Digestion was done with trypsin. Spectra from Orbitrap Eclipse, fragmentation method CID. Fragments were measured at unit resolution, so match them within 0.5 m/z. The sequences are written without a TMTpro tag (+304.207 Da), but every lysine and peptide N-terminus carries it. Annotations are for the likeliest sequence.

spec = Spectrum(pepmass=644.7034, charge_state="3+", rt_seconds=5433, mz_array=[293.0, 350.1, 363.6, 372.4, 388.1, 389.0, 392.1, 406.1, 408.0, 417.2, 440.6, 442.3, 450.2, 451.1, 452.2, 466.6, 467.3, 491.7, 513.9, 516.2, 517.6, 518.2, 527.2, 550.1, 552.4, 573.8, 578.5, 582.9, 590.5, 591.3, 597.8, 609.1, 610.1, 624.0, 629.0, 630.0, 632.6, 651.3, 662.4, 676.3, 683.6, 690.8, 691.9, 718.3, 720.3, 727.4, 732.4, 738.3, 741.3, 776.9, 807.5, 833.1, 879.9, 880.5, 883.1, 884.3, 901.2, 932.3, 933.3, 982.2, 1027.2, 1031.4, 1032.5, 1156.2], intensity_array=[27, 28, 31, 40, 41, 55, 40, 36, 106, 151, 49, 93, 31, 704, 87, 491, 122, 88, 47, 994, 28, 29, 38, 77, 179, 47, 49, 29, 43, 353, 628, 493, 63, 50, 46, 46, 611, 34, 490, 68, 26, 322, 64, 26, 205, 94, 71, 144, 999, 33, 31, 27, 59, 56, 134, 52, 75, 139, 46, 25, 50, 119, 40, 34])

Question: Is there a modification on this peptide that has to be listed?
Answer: None to report.

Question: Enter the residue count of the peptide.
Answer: 13 residues.

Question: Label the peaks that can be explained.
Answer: 406.1 -> b1 | 408.0 -> b6-H2O++ | 417.2 -> b6++ | 451.1 -> y1 | 452.2 -> y1 13C | 466.6 -> b7++ | 491.7 -> y6-H2O++ | 516.2 -> b8++ | 550.1 -> y7++ | 552.4 -> y2 | 597.8 -> b9++ | 609.1 -> y3 | 610.1 -> y3 13C | 662.4 -> b10++ | 690.8 -> b11++ | 720.3 -> y4-H2O | 738.3 -> y4 | 741.3 -> b12++ | 901.2 -> y5 | 932.3 -> b7 | 933.3 -> b7 13C | 1031.4 -> b8 | 1032.5 -> b8 13C

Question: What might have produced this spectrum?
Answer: TPASTAVVYEGTK
Estimated confidence: secure, 99%

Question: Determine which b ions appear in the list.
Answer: b1, b6, b7, b8, b9, b10, b11 and b12.

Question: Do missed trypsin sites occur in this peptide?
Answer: No, none.